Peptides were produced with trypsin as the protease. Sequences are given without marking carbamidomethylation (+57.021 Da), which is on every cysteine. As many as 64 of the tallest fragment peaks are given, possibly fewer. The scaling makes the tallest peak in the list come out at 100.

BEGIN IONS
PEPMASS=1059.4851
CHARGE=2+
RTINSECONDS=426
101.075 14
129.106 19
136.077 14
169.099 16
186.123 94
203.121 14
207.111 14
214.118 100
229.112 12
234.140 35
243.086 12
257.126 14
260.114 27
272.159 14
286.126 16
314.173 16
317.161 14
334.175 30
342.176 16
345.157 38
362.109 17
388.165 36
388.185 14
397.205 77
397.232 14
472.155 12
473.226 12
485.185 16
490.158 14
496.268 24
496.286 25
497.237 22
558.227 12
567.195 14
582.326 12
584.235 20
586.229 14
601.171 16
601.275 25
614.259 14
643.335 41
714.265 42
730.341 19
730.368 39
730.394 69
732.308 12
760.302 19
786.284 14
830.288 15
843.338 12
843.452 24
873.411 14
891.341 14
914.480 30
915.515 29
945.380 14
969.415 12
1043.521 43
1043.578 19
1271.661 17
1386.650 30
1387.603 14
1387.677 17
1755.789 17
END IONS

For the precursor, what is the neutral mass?
Evaluating 2 × (m/z − 1.00728) gives 2116.956 Da.

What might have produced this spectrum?
NVMQQMDDIEALSFVYSK (prob. 99%)

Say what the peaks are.
234.140 = y2, 397.205 = y3, 496.268 = y4, 643.335 = y5, 730.368 = y6, 843.452 = y7, 914.480 = y8, 1043.521 = y9, 1271.661 = y11, 1386.650 = y12, 214.118 = b2, 345.157 = b3, 473.226 = b4, 601.275 = b5, 732.308 = b6, 1755.789 = y15-H2O, 584.235 = b5-NH3, 186.123 = a2, 317.161 = a3, 272.159 = internal ALS, 334.175 = internal SFV, 388.165 = internal MQQ, 490.158 = internal QMDD, 497.237 = internal SFVY, 136.077 = imm. Y